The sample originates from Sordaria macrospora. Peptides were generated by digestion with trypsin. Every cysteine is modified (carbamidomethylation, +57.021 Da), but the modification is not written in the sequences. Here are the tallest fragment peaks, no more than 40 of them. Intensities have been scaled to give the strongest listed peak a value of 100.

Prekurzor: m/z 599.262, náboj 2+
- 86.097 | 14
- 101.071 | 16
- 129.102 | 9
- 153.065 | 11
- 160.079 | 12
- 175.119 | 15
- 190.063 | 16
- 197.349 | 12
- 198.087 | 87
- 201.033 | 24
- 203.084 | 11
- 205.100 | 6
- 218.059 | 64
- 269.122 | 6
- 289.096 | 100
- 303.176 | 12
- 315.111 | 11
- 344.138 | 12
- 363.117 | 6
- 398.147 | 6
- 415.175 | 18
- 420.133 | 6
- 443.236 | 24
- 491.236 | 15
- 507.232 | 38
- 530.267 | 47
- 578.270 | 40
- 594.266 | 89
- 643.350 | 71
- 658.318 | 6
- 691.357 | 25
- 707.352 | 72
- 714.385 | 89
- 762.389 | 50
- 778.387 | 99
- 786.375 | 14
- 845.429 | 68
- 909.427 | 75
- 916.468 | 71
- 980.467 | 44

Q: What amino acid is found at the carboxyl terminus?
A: R = arginine.

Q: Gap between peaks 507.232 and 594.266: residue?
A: Subtraction gives 87.034, which matches the residue mass of serine (S) (87.032).

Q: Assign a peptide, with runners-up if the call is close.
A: GCAMALSGM[+15.9949]GAR (fairly high, 95%)

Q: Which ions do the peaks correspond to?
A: 86.097 [imm L/I] | 175.119 [y1] | 190.063 [a2] | 203.084 [AM internal] | 218.059 [b2] | 289.096 [b3] | 303.176 [y3] | 363.117 [CAM internal] | 420.133 [b4] | 443.236 [y5-CH4SO] | 507.232 [y5] | 530.267 [y6-CH4SO] | 594.266 [y6] | 643.350 [y7-CH4SO] | 707.352 [y7] | 714.385 [y8-CH4SO] | 778.387 [y8] | 845.429 [y9-CH4SO] | 909.427 [y9] | 916.468 [y10-CH4SO] | 980.467 [y10]

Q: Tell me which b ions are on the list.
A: b2, b3 and b4.

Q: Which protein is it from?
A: Adenosylhomocysteinase (SMACR_03032, A0A8S8ZTV9), residues 230 to 241.

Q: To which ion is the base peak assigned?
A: m/z 289.096 is due to b3, that is, the first 3 residues (GCA), charge 1+.

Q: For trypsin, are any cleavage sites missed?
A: Zero.